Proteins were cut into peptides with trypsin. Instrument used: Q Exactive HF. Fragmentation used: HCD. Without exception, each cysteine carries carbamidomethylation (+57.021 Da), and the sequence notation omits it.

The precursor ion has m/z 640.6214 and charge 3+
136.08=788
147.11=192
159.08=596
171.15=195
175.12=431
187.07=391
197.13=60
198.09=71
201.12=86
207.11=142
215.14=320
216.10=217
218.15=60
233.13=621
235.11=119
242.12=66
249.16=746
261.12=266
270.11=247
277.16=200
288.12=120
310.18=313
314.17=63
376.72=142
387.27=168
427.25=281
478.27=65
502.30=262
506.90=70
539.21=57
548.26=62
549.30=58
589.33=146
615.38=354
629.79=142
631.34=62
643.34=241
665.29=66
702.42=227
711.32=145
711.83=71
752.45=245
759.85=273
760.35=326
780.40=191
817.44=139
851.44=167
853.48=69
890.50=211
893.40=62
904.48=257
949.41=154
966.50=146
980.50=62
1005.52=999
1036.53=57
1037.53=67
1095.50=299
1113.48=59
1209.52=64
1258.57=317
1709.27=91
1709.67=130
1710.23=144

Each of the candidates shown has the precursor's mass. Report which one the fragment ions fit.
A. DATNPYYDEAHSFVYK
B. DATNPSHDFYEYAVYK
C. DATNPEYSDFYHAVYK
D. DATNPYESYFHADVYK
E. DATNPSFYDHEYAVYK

The answer is A, DATNPYYDEAHSFVYK.

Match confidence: confident, 99%
Assignments: 136.08 is imm(Y), 147.11 is y1, 159.08 is a2, 187.07 is b2, 270.11 is b3-18, 288.12 is b3, 310.18 is y2, 539.21 is internal PYYD, 548.26 is y9^2, 629.79 is y10^2, 643.34 is y5, 711.32 is y11^2, 759.85 is y12^2, 760.35 is y12^2 iso1, 780.40 is y6, 851.44 is y7, 980.50 is y8, 1095.50 is y9, 1258.57 is y10